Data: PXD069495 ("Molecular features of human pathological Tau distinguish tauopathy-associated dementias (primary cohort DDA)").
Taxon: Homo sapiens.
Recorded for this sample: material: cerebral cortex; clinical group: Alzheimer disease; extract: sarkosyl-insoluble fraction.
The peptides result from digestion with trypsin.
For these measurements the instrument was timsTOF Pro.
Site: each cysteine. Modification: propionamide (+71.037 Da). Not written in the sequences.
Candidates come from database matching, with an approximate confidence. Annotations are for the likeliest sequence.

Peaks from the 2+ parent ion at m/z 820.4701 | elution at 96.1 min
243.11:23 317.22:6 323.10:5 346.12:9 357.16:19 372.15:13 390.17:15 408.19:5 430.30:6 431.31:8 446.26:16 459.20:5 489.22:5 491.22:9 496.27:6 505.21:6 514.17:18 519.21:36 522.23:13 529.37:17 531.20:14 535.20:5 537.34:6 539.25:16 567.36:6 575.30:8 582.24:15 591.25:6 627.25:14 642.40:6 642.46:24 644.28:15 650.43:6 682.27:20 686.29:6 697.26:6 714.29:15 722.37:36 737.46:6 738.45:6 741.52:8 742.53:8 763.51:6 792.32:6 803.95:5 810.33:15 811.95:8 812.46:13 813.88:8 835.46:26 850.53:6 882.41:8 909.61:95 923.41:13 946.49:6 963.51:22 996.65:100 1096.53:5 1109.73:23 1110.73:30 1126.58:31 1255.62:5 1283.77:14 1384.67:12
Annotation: y4 430.30, y5 +V 529.37, y6 +I 642.46, y7 +V 741.52, y9 +PA 909.61, y10 +S 996.65, y11 +L 1109.73, y12 +C 1283.77, y12++ 642.40, b4 357.16, b5 +C 531.20, b6 +L 644.28, b5-NH3 514.17, b6-NH3 627.25, b7-NH3 714.29, parent-NH3++ 811.95, int GNC 346.12, int GNCL 459.20, y11 13C 1110.73
Proposed peptides:
1. NAGNCLSPAVIVGLLK (99%)
Modified residues: only the fixed ones
Explained intensity: 46%
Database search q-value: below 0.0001
Source protein: D-3-phosphoglycerate dehydrogenase (PHGDH, O43175)
Precursor neutral mass: 1638.926 Da
Stretches of unproven order: N1-N4, P8-A9, G13-K16